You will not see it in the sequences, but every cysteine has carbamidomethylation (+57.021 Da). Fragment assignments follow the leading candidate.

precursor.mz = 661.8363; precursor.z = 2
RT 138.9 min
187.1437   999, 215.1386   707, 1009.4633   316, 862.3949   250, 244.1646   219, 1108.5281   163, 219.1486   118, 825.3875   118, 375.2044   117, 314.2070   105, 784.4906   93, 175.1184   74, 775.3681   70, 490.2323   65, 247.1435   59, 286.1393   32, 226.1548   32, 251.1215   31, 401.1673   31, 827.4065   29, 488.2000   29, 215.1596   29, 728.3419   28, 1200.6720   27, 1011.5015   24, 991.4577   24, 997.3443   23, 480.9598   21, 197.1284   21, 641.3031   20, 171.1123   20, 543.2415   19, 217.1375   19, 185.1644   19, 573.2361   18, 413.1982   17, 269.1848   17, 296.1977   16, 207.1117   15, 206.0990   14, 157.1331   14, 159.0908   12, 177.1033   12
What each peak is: GL internal at 171.1123, a2 at 187.1437, b2-H2O at 197.1284, b2 at 215.1386, VF-CO internal at 219.1486, y2-H2O at 226.1548, y2 at 244.1646, VF internal at 247.1435, DGL internal at 286.1393, b3-H2O at 296.1977, b3 at 314.2070, y3 at 375.2044, DGLD internal at 401.1673, y4 at 490.2323, y7 at 775.3681, y8 at 862.3949, y9-H2O at 991.4577, y9 at 1009.4633, y10 at 1108.5281
Candidates:
1. TLVFSDGLDMPK (99%)
Chemical formula: C59H95N13O19S
Theoretical neutral mass: 1321.6588 Da
Cleavages seen: 7 of 11
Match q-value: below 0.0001
Protein match: Nicotinate phosphoribosyltransferase 1 (pncB1, Q9HUP4)
Protein positions: 313-324
Measured neutral mass: 1321.658 Da

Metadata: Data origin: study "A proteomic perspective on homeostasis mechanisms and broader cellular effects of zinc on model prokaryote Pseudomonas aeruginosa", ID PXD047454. The sample analysed here came from Pseudomonas aeruginosa PAO1. Sample details: material: cells; medium: M9 minimal medium; time: 16 h (mid-log phase). The enzyme used for digestion was trypsin. Note that the instrument was Q Exactive.